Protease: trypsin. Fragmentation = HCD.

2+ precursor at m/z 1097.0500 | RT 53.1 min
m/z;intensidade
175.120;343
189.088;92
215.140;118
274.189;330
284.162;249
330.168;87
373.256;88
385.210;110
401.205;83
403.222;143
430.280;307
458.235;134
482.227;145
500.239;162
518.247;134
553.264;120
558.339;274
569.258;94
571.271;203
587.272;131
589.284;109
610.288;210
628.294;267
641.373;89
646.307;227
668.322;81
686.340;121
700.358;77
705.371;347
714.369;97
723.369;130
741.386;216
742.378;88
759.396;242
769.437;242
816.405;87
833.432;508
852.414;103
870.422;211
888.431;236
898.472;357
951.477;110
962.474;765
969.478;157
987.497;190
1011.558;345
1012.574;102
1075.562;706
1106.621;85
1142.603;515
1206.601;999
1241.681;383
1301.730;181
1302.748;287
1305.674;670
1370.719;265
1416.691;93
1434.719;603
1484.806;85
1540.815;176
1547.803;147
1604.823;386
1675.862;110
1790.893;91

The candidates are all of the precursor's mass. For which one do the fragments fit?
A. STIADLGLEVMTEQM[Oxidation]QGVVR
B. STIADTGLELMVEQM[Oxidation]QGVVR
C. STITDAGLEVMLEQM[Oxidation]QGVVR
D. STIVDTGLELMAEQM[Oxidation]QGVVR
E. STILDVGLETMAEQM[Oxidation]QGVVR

Choice C (STITDAGLEVMLEQM[Oxidation]QGVVR). Matched b and y ions by option: 9 for A, 17 for B, 24 for C, 9 for D and 9 for E.

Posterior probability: 0.99
Ion assignments: 175.120 y(1); 189.088 b(2); 215.140 int TI; 274.189 y(2); 284.162 b(3)-H2O; 330.168 int ITD; 373.256 y(3); 385.210 b(4)-H2O; 401.205 int ITDA; 403.222 b(4); 430.280 y(4); 500.239 b(5)-H2O; 518.247 b(5); 558.339 y(5); 571.271 b(6)-H2O; 589.284 b(6); 628.294 b(7)-H2O; 641.373 y(6)-CH4SO; 646.307 b(7); 705.371 y(6); 741.386 b(8)-H2O; 759.396 b(8); 769.437 y(7)-CH4SO; 816.405 y(7)-NH3; 833.432 y(7); 870.422 b(9)-H2O; 888.431 b(9); 962.474 y(8); 969.478 b(10)-H2O; 987.497 b(10); 1011.558 y(9)-CH4SO; 1075.562 y(9); 1142.603 y(10)-CH4SO; 1206.601 y(10); 1241.681 y(11)-CH4SO; 1305.674 y(11); 1370.719 y(12)-CH4SO; 1416.691 y(12)-H2O; 1434.719 y(12); 1540.815 y(14)-CH4SO; 1547.803 y(13); 1604.823 y(14); 1675.862 y(15); 1790.893 y(16)